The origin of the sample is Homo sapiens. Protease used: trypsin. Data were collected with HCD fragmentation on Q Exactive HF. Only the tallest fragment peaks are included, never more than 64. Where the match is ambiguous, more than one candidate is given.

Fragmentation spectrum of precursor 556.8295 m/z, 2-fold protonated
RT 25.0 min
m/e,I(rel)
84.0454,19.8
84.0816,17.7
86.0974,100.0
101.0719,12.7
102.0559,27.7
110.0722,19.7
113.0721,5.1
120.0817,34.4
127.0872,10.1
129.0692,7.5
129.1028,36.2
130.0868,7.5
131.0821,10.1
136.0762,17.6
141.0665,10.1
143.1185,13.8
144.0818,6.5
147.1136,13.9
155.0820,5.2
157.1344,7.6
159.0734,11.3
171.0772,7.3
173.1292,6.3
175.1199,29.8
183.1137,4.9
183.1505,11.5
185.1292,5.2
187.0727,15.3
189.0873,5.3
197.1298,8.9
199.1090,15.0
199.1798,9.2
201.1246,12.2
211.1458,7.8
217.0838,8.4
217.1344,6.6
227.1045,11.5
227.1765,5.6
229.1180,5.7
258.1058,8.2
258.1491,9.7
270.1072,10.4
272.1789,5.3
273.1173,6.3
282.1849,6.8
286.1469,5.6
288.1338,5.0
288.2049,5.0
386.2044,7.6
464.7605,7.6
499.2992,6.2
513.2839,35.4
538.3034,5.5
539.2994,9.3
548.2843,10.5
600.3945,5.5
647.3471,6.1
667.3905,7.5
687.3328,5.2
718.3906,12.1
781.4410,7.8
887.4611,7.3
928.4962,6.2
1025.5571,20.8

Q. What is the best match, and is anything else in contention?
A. ALPLAVTTGNR, probability 99%

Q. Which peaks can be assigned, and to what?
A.
mz,ion
175.1199,y1
548.2843,y5
647.3471,y6
718.3906,y7
464.7605,y9++
185.1292,b2
282.1849,b3
157.1344,a2
86.0974,Imm-L/I

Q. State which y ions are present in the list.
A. y1, y5, y6, y7 and y9.

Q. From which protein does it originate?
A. SH3 domain and tetratricopeptide repeat-containing protein 1 (SH3TC1, Q8TE82), residues 1138 to 1148.

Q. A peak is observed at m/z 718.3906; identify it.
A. What appears at m/z 718.3906 is y7, namely the last 7 residues (AVTTGNR), charge 1+.

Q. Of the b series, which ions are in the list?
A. b2 and b3.